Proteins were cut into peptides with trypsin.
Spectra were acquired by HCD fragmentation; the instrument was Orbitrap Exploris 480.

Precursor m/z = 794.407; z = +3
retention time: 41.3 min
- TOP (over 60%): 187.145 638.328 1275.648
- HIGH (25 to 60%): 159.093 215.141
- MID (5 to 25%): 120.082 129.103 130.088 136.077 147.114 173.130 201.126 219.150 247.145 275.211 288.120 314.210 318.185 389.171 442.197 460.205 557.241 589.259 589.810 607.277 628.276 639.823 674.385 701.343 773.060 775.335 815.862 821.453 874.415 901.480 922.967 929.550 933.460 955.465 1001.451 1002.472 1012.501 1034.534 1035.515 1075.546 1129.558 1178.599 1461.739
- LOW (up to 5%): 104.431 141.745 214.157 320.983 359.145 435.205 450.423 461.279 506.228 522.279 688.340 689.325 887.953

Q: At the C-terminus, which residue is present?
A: Lysine [K].

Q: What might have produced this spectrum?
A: TIVFATDATWPPMEFVNADKK, 0.99

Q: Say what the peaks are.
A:
187.145  a2
1275.648  y11
638.328  y11 2+
215.141  b2
159.093  W immonium
1178.599  y10
120.082  F immonium
129.103  y1-H2O
314.210  b3
247.145  int VF
275.211  y2
1461.739  y12
589.810  y10 2+
219.150  int VF-CO
821.453  y7
147.114  y1
318.185  int VFA
288.120  int ATD
389.171  int TDAT
933.460  y8-NH3
674.385  y6
130.088  y1-NH3
461.279  b4

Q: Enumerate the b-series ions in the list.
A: b2, b3 and b4.